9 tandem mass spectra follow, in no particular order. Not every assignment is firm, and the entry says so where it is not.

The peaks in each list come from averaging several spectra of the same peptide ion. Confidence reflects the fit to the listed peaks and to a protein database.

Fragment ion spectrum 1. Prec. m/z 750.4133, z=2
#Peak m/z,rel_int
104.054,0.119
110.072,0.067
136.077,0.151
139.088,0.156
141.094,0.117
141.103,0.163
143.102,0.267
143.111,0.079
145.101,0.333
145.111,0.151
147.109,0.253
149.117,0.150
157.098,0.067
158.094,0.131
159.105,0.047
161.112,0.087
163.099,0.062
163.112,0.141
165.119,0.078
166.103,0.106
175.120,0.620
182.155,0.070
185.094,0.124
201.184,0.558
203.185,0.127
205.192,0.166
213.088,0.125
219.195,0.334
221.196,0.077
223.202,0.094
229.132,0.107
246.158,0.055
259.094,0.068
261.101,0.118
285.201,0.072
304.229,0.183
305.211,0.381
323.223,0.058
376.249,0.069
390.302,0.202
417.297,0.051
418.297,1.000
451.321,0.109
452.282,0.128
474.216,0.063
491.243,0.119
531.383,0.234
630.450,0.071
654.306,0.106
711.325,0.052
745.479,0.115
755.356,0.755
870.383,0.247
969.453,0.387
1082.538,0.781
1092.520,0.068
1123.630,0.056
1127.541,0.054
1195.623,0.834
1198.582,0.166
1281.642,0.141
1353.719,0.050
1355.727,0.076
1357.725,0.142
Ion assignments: 175.120: y1 +R | 246.158: y2 +A | 491.243: y5 +GGM | 654.306: y6 +Y | 755.356: y7 +T | 870.383: y8 +D | 969.453: y9 +V | 1082.538: y10 +I | 418.297: b1 +[iTRAQ8plex]-I | 531.383: b2 +I | 630.450: b3 +V | 745.479: b4 +D | 1123.630: b8 | 158.094: y1-NH3 | 229.132: y2-NH3 | 474.216: y5-NH3 | 390.302: a1 | 104.054: imm M | 136.077: imm Y | 305.211: cleaved tag
Interpretation: [iTRAQ8plex]-IIVDTYGGMAR
Est. probability: 0.99

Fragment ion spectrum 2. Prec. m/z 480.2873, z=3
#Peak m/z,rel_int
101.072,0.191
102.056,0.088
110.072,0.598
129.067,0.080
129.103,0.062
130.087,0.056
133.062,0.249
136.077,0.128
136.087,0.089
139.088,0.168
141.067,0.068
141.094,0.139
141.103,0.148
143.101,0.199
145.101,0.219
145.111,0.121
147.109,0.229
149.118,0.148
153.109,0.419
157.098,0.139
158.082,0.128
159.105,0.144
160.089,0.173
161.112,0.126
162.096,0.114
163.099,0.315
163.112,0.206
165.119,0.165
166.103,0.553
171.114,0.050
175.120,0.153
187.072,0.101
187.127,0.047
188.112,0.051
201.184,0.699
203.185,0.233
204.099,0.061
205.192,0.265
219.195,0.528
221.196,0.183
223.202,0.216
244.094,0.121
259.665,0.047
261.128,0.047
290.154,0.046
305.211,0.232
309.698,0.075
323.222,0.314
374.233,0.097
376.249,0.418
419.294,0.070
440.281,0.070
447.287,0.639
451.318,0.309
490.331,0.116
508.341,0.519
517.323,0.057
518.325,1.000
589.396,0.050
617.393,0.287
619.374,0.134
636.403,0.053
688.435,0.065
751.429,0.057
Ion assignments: 451.318: y1 +K[iTRAQ8plex] | 508.341: y2 +G | 636.403: y3 +Q | 751.429: y4 +N[Deamidated] | 376.249: b1 +[iTRAQ8plex]-A | 447.287: b2 +A | 518.325: b3 +A | 617.393: b4 +V | 688.435: b5 +A | 619.374: y3-NH3 | 419.294: a2 | 490.331: a3 | 589.396: a4 | 101.072: imm Q | 305.211: cleaved tag
Interpretation: [iTRAQ8plex]-AAAVAN[Deamidated]QGK[iTRAQ8plex]
Est. probability: 0.99

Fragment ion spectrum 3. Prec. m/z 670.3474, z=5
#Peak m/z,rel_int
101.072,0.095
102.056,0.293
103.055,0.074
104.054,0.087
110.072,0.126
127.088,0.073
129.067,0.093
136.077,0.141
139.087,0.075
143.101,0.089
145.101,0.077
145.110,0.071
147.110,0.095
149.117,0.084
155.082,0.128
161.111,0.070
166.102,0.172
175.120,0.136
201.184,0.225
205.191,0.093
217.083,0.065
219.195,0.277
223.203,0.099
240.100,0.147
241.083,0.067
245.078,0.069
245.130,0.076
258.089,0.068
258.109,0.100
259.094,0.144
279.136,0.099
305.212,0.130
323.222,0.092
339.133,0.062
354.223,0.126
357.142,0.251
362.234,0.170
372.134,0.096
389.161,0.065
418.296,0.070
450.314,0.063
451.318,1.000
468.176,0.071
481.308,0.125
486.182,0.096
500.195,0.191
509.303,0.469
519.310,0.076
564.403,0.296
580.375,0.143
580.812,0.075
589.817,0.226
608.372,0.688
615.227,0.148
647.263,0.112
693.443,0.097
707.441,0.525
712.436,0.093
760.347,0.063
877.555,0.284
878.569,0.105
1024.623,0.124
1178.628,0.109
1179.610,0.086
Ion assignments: 451.318: y1 +K[iTRAQ8plex] | 564.403: y2 +I | 693.443: y3 +E | 1178.628: y8 | 589.817: y8++ | 362.234: b1 +[iTRAQ8plex]-G | 509.303: b2 +F | 608.372: b3 +V | 707.441: b4 +V | 877.555: b6 +LG | 1024.623: b7 +F | 580.812: y8-H2O++ | 481.308: a2 | 580.375: a3 | 127.088: int PG-CO | 155.082: int PG | 217.083: int DE-CO | 240.100: int EQ-H2O | 241.083: int EE-H2O | 245.078: int DE | 245.130: int FP | 258.089: int PC[Carbamidomethyl] | 258.109: int EQ | 259.094: int EE | 357.142: int PGSD | 372.134: int PC[Carbamidomethyl]N | 486.182: int PGSDE | 500.195: int PC[Carbamidomethyl]NQ | 615.227: int PGSDEE | 647.263: int PC[Carbamidomethyl]NQF | 760.347: int PC[Carbamidomethyl]NQFL | 101.072: imm Q | 102.056: imm E | 305.212: cleaved tag | 878.569: b6 13C
Interpretation: [iTRAQ8plex]-GFVVLGFPC[Carbamidomethyl]NQFLEQEPGSDEEIK[iTRAQ8plex]
Est. probability: 0.90

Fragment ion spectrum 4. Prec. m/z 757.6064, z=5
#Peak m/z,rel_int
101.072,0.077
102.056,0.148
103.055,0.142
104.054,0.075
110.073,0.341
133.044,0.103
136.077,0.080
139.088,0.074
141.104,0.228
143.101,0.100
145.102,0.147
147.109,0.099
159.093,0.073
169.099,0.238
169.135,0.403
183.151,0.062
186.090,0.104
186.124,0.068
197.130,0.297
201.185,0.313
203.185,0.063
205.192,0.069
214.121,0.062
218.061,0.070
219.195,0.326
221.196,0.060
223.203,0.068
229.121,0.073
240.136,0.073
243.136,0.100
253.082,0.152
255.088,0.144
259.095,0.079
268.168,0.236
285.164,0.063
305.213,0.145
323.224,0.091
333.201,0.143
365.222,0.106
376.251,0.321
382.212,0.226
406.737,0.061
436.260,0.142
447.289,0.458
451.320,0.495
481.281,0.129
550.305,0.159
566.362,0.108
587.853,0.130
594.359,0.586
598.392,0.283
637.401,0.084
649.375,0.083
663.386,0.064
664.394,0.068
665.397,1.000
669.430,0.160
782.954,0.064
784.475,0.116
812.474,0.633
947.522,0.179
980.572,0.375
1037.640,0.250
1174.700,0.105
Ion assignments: 451.320: y1 +K[iTRAQ8plex] | 598.392: y2 +F | 669.430: y3 +A | 1037.640: y7 | 1174.700: y8 +H | 587.853: y8++ | 947.522: y14++ | 376.251: b1 +[iTRAQ8plex]-A | 447.289: b2 +A | 594.359: b3 +F | 665.397: b4 +A | 812.474: b5 +F | 980.572: b7 +PA | 566.362: a3 | 637.401: a4 | 784.475: a5 | 141.104: int PA-CO | 169.099: int PA | 169.135: int PV-CO | 186.090: int AN | 186.124: int NV-CO | 197.130: int PV | 214.121: int NV | 218.061: int GC[Carbamidomethyl] | 229.121: int VE | 243.136: int LE | 268.168: int APV | 285.164: int VAN | 365.222: int PAPV | 382.212: int PVAN | 436.260: int PAPVA | 481.281: int PVANV | 550.305: int PAPVAN | 102.056: imm E | 110.073: imm H | 133.044: imm C(cam) | 305.213: cleaved tag
Interpretation: [iTRAQ8plex]-AAFAFPAPVANVESDVGC[Carbamidomethyl]LELFHGPTLAFK[iTRAQ8plex]
Est. probability: 0.90

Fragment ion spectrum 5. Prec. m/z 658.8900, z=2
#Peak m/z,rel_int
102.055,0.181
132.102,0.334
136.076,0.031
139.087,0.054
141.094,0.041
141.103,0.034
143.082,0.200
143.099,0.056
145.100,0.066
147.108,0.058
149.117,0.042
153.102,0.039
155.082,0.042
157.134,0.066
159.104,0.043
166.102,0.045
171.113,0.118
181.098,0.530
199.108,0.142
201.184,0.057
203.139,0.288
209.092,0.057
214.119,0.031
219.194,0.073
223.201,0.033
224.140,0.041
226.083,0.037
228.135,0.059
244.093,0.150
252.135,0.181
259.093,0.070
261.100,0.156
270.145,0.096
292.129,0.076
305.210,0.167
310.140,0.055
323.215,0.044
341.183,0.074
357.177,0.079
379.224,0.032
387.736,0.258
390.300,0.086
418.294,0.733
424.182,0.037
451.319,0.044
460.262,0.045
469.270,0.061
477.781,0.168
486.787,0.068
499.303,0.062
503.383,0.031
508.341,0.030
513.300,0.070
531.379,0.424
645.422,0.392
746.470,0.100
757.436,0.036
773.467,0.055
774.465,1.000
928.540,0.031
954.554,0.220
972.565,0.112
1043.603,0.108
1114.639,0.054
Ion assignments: 132.102: y1 +L | 203.139: y2 +A | 418.294: b1 +[iTRAQ8plex]-I | 531.379: b2 +I | 645.422: b3 +N | 774.465: b4 +E | 972.565: b6 +PT | 1043.603: b7 +A | 1114.639: b8 +A | 757.436: b4-NH3 | 954.554: b6-H2O | 390.300: a1 | 503.383: a2 | 746.470: a4 | 143.082: int AA | 171.113: int PT-CO | 181.098: int PT-H2O | 199.108: int PT | 214.119: int AAA | 226.083: int NE-H2O | 228.135: int IN | 244.093: int NE | 252.135: int PTA-H2O | 270.145: int PTA | 341.183: int PTAA | 357.177: int INE | 102.055: imm E | 305.210: cleaved tag
Interpretation: [iTRAQ8plex]-IINEPTAAAL
Est. probability: 0.50
Alternatives: [iTRAQ8plex]-LLNEPTAAAI 0.50
Leucine and isoleucine cannot be told apart here.

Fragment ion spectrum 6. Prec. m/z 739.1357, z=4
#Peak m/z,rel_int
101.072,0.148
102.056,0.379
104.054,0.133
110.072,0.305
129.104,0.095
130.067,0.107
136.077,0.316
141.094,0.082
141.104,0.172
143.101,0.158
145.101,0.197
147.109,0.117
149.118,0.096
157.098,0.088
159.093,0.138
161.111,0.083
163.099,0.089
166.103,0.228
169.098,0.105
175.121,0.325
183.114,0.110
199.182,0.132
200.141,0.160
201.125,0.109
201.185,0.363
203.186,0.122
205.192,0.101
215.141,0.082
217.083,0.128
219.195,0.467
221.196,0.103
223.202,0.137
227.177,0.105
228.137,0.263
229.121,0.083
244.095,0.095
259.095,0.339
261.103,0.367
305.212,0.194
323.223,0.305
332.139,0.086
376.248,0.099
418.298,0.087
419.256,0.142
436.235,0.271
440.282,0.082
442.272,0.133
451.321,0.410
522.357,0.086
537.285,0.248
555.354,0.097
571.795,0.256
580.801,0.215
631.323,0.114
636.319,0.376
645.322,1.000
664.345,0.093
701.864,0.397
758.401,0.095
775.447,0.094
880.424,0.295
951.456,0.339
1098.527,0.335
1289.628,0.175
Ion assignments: 175.121: y1 +R | 436.235: y3 +NF | 664.345: y5 +LD | 880.424: y7 +SE | 951.456: y8 +A | 1098.527: y9 +F | 442.272: b1 +[iTRAQ8plex]-H | 555.354: b2 +I | 537.285: b7++ | 580.801: b8++ +S | 1289.628: b9 +E | 645.322: b9++ | 701.864: b10++ +I | 758.401: b11++ +L | 571.795: b8-H2O++ | 636.319: b9-H2O++ | 102.056: imm E | 110.072: imm H | 305.212: cleaved tag
Interpretation: [iTRAQ8plex]-HINTTSDSEILLNIFASELDNFR
Est. probability: 0.99

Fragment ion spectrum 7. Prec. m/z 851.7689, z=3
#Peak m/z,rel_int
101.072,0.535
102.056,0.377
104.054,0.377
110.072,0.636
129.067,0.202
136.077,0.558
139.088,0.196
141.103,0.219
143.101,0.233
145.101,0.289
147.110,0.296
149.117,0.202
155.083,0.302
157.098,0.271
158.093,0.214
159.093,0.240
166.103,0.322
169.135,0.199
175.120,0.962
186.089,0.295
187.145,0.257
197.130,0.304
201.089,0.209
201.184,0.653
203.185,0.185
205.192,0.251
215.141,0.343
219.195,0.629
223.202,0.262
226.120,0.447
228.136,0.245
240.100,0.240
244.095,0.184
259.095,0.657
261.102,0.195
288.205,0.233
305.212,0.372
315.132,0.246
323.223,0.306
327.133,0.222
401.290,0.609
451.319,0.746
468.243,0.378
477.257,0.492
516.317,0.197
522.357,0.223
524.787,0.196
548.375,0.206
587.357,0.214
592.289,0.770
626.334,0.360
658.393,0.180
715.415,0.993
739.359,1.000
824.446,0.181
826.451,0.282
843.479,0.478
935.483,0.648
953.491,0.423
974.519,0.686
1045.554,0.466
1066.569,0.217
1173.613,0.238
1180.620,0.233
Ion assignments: 175.120: y1 +R | 288.205: y2 +L | 401.290: y3 +I | 516.317: y4 +D | 587.357: y5 +A | 658.393: y6 +A | 715.415: y7 +G | 843.479: y8 +Q | 974.519: y9 +M | 1045.554: y10 +A | 1173.613: y11 +Q | 477.257: b2 +[iTRAQ8plex]-GD | 592.289: b3 +D | 739.359: b4 +F | 953.491: b6 +IT | 1066.569: b7 +L | 1180.620: b8 +N | 158.093: y1-NH3 | 826.451: y8-NH3 | 935.483: b6-H2O | 129.067: int GA | 186.089: int NA | 187.145: int IT-CO | 197.130: int IT-H2O | 201.089: int AE | 215.141: int IT | 228.136: int LN | 315.132: int NAE | 101.072: imm Q | 102.056: imm E | 104.054: imm M | 305.212: cleaved tag
Interpretation: [iTRAQ8plex]-GDDFITLNAEQAMQGAADILR
Est. probability: 0.99

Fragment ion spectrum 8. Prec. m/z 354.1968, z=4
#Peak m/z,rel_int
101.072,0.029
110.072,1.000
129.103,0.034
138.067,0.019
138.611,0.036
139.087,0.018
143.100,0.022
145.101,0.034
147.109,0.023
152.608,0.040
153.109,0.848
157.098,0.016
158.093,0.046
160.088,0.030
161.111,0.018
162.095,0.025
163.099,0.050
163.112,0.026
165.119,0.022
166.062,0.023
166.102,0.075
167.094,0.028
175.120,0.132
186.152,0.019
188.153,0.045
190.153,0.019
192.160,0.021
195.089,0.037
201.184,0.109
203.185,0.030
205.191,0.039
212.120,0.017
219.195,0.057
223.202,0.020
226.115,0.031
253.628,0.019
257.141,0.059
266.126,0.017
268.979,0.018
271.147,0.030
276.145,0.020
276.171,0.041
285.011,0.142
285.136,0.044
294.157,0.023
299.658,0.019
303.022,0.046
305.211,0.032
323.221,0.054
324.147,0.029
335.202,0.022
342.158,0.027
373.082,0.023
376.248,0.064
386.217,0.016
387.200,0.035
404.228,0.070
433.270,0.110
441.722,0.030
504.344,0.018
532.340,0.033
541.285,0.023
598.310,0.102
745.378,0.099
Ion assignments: 175.120: y1 +R | 276.171: y2 +T | 404.228: y3 +Q | 541.285: y4 +H | 271.147: y4++ | 598.310: y5 +G | 299.658: y5++ | 745.378: y6 +F | 441.722: y7++ +H | 376.248: b1 +[iTRAQ8plex]-A | 433.270: b2 +G | 532.340: b3 +V | 335.202: b4++ +H | 158.093: y1-NH3 | 386.217: y3-H2O | 387.200: y3-NH3 | 504.344: a3 | 129.103: int GV-CO | 157.098: int GV | 167.094: int GH-CO | 195.089: int GH | 257.141: int HF-CO | 266.126: int HQ | 285.136: int HF | 294.157: int GVH | 342.158: int HFG | 101.072: imm Q | 110.072: imm H | 305.211: cleaved tag
Interpretation: [iTRAQ8plex]-AGVHFGHQTR
Est. probability: 0.99

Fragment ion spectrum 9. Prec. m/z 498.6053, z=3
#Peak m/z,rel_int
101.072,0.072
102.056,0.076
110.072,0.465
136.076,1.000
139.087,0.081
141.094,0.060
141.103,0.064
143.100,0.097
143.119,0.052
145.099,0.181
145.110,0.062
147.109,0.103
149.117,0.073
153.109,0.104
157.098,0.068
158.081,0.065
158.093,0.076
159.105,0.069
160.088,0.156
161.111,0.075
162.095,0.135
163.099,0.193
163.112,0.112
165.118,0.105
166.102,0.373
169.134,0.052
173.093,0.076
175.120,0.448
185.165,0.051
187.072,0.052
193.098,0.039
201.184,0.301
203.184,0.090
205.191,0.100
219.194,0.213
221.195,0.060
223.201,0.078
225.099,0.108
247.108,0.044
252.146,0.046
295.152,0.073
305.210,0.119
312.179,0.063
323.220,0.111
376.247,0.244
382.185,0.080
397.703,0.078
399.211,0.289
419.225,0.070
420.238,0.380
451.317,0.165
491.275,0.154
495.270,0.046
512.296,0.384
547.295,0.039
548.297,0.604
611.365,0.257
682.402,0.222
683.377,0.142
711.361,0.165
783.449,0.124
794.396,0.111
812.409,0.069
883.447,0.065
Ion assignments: 175.120: y1 +R | 312.179: y2 +H | 399.211: y3 +S | 512.296: y4 +I | 611.365: y5 +V | 682.402: y6 +A | 783.449: y7 +T | 420.238: b1 +[iTRAQ8plex]-D | 491.275: b2 +A | 548.297: b3 +G | 711.361: b4 +Y | 812.409: b5 +T | 883.447: b6 +A | 158.093: y1-NH3 | 295.152: y2-NH3 | 382.185: y3-NH3 | 495.270: y4-NH3 | 794.396: b5-H2O | 683.377: a4 | 145.099: int TA-CO | 173.093: int TA | 225.099: int SH | 110.072: imm H | 136.076: imm Y | 305.210: cleaved tag
Interpretation: [iTRAQ8plex]-DAGYTAVISHR
Est. probability: 0.99

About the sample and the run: The sample was prepared from Escherichia coli. Fragmentation type: HCD.